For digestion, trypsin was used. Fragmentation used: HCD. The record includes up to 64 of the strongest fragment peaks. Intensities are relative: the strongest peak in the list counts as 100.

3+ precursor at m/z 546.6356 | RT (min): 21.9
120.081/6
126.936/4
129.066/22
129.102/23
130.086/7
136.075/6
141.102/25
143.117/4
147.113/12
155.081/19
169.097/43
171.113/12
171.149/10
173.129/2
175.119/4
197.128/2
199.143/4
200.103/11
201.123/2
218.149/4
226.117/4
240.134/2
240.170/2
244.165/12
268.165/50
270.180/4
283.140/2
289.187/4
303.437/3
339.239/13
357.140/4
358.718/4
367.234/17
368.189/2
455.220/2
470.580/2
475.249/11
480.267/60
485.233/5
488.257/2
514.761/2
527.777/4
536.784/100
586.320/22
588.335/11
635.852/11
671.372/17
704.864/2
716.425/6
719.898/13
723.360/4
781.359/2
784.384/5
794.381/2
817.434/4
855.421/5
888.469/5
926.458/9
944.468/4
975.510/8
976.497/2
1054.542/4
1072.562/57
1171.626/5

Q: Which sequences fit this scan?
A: {"AGAPAVVPSGDKIGEAAK": "very high"}

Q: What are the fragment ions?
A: [(129.066, "b2"), (129.102, "y1-18"), (130.086, "y1-17"), (141.102, "AP-28 internal"), (143.117, "AV-28 internal"), (147.113, "y1"), (169.097, "AP internal"), (171.113, "AV internal"), (171.149, "VV-28 internal"), (197.128, "VP internal"), (199.143, "VV internal"), (200.103, "b3"), (201.123, "y2-17"), (218.149, "y2"), (226.117, "GAP internal"), (240.134, "APA internal"), (268.165, "PAV internal"), (270.180, "AVV internal"), (289.187, "y3"), (357.140, "PSGD internal"), (358.718, "y7(2+)"), (367.234, "PAVV internal"), (368.189, "b5"), (475.249, "y5"), (480.267, "y15(3+)"), (485.233, "PSGDK internal"), (488.257, "y10(2+)"), (527.777, "y11-18(2+)"), (536.784, "y11(2+)"), (586.320, "y12(2+)"), (588.335, "y6"), (635.852, "y13(2+)"), (671.372, "y14(2+)"), (716.425, "y7"), (719.898, "y15(2+)"), (888.469, "y9"), (975.510, "y10"), (1054.542, "y11-18"), (1072.562, "y11"), (1171.626, "y12")]